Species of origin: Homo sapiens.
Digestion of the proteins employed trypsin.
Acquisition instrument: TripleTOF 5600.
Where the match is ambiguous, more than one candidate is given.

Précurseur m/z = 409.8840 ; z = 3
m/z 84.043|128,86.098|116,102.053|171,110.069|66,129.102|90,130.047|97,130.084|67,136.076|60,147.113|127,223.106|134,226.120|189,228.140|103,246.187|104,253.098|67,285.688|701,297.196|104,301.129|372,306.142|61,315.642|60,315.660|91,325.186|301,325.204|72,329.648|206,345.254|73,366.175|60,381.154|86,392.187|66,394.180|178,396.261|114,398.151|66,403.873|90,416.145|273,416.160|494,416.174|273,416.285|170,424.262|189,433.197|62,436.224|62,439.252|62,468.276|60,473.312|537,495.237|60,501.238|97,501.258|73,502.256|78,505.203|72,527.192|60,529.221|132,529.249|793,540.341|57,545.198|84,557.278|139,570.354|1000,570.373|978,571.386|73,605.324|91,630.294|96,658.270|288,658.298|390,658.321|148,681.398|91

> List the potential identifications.
YHDIEPGAVVK, probability 0.99

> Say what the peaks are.
86.098  imm. L/I
110.069  imm. H
129.102  y1-H2O
136.076  imm. Y
147.113  y1
226.120  internal-PGA
246.187  y2
285.688  y6(2+)
301.129  b2
329.648  b5(2+)
345.254  y3
398.151  b3-H2O
403.873  parent-H2O(3+)
416.160  b3
416.285  y4
433.197  b8-H2O(2+)
473.312  y5
529.249  b4
570.354  y6
630.294  a5
658.270  b5
681.398  y7-H2O

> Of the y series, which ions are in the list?
y1, y2, y3, y4, y5 and y6.

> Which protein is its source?
Protein RRP5 homolog (PDCD11, Q14690), residues 447 to 457.